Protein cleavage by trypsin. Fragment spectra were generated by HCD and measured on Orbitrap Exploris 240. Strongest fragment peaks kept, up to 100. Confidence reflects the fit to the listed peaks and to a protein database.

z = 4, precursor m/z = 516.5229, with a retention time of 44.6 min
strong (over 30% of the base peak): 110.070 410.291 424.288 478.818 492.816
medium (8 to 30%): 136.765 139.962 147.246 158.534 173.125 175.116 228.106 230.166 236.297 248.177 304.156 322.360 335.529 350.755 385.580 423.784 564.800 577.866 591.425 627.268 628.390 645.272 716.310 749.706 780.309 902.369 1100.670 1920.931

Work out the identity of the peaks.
[(175.116, "y1"), (304.156, "y2"), (780.309, "y6"), (350.755, "b2^2"), (424.288, "b3^2"), (492.816, "b4^2"), (577.866, "b6^2"), (385.580, "b6^3"), (645.272, "y5-64"), (716.310, "y6-64"), (902.369, "y8-64"), (110.070, "H immonium"), (230.166, "cleaved tag")]

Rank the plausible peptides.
{"[TMT6plex]-LK[TMT6plex]FHLGEAEM[Oxidation]EER": "confident"}

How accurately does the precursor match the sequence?
We calculate m/z 516.5304, so the error is -14.4 ppm.

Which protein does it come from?
LanC-like protein 2 (Lancl2, Q9JJK2), residues 9 to 21.